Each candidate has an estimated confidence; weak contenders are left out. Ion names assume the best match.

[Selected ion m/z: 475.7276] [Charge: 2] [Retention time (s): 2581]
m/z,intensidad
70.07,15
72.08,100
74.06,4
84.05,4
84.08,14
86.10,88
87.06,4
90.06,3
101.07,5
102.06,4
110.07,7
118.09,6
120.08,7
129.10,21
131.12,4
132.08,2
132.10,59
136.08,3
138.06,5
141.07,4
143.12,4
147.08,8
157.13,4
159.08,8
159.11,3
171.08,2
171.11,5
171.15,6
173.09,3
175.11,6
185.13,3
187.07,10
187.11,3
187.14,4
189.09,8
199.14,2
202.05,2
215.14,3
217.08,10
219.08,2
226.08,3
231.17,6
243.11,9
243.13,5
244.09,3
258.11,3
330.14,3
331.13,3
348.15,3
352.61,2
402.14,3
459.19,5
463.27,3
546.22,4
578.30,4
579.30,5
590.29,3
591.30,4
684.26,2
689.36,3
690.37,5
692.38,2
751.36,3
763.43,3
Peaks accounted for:
ion	m/z
y1	132.10
y2	231.17
b2	217.08
b3	331.13
b4	459.19
b5	546.22
a2	189.09
int(SV-CO)	159.11
int(SV)	187.11
int(EN-H2O)	226.08
int(NQ)	243.11
int(EN)	244.09
int(NQS)	330.14
imm V	72.08
imm E-H2O	84.05
imm L/I	86.10
imm N	87.06
imm Q	101.07
imm E	102.06
Top candidate: SENQSSSVL 98%
Precursor mass error: +5.7 ppm; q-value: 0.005; Species: Homo sapiens; Observed mass: 949.441 Da; Order not fixed by the main ion series: S1-E2

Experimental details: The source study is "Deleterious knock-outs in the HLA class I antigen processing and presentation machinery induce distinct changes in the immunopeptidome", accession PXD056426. Origin (species): Homo sapiens. Experimental condition: strain: HAP1; material: cultured cells; extract: HLA class I immunopeptides (W6/32 immunoprecipitation). The experiment did not involve protease digestion of the sample. Acquisition: HCD on Q Exactive HF.